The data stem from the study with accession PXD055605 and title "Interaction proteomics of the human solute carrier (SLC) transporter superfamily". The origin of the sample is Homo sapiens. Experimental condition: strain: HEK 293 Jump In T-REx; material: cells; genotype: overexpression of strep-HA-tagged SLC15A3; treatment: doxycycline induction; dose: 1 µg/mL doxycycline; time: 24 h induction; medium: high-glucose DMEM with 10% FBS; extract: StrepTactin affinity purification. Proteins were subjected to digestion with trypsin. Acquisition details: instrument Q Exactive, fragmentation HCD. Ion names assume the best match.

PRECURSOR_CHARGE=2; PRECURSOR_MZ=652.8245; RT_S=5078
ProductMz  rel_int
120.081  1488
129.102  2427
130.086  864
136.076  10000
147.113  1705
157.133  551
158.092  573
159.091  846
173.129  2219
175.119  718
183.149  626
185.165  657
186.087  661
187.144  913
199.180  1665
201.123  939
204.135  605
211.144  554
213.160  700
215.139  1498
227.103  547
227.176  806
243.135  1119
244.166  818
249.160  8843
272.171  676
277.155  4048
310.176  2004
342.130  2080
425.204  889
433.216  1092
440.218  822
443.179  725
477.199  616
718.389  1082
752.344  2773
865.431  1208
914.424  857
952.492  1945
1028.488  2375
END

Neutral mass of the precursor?
Mass (neutral) 1303.634 Da, computed as (m/z − 1.00728) × 2.

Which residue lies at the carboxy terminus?
Lysine, written K.

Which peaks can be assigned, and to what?
y1-H2O = 129.102, y1-NH3 = 130.086, immonium Y = 136.076, y1 = 147.113, internal-LT-CO = 187.144, internal-LT = 215.139, internal-PQ[Deamidated] = 227.103, a2 = 249.160, b2 = 277.155, y2 = 310.176, internal-PQ[Deamidated]D = 342.130, y3 = 425.204, y7++ = 433.216, b3 = 440.218, internal-TPQ[Deamidated]D = 443.179, y6 = 752.344, y7 = 865.431, y8 = 1028.488

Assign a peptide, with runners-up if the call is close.
- YLYLTPQ[Deamidated]DYK: 0.95

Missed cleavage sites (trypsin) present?
Missed cleavages: none.

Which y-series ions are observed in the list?
y1, y2, y3, y6, y7 and y8.

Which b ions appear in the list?
b2 and b3.